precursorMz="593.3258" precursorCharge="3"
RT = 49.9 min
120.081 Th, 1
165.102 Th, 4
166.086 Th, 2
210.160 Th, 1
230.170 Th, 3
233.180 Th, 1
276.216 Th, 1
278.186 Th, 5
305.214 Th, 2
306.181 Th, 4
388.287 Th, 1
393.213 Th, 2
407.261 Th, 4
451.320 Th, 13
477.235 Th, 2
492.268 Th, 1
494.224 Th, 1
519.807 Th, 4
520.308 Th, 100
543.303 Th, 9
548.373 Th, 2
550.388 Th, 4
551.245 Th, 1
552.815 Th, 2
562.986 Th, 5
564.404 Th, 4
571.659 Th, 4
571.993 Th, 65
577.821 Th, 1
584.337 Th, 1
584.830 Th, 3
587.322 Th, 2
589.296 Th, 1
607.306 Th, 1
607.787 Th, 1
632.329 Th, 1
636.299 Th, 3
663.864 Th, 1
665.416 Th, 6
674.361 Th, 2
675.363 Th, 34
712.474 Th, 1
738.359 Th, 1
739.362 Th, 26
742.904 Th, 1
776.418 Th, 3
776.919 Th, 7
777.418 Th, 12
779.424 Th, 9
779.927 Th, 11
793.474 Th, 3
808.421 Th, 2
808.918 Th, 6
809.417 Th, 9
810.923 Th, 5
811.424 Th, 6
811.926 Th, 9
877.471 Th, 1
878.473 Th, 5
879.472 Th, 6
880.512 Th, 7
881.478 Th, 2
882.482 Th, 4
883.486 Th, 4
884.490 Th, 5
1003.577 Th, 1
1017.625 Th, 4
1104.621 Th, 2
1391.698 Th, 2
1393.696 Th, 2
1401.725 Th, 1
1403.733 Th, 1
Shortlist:
#1 [+304.2071]-M[+15.9949]ATDPENIIK[+304.2071] and a sodium ion in place of a proton (+21.982 Da), position not fixed by the fragments (90%)
Protein match: Synaptophysin (Syp, Q62277)
Organism: Mus musculus
Marked peaks:
  305.214 intact tag
  451.320 y1
  520.308 y6^2+
  564.404 y2
  571.993 prec-CH4SO^3+
  577.821 y7^2+
  587.322 prec-H2O^3+
  589.296 internal-PE[+21.9819]NII
  663.864 y9^2+
  675.363 b4-CH4SO
  739.362 b4

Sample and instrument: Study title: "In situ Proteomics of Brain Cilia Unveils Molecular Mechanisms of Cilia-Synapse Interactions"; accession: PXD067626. Source organism: Mus musculus. The sample: extract: streptavidin-enriched biotinylated proteins; fraction: fraction 4. Protease for the digest: trypsin. Precursor fragmentation: HCD.